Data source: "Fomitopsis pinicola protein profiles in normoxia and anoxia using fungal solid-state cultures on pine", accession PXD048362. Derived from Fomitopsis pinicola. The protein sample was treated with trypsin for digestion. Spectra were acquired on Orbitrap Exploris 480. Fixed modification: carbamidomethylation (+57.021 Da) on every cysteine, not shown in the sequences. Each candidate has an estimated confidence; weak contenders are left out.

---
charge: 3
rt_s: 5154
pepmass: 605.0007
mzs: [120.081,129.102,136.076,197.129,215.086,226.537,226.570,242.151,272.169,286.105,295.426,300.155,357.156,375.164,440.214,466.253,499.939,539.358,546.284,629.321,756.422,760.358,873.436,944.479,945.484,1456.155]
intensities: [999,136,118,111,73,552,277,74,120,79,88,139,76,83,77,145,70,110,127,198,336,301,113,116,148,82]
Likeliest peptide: QIILAFQENPINDLGK 0.90
Modified residues: none; Mass error: +1.2 ppm; Intensity explained: 43%; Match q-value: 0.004; Source protein: NAD-binding protein (FOMPIDRAFT_1032157, S8F5J6); Observed mass: 1811.980 Da
Ions assigned: immonium F (120.081), y1-H2O (129.102), b2 (242.151), int(PIND) (440.214), b5 (539.358), y5 (546.284), y11-NH3^2 (629.321), y7 (756.422)
Probable second peptide in the scan: EGSFFGELALMYGHPR/3 at m/z 604.29, with y4 (466.253), y6 (760.358), y7 (873.436), y8 (944.479)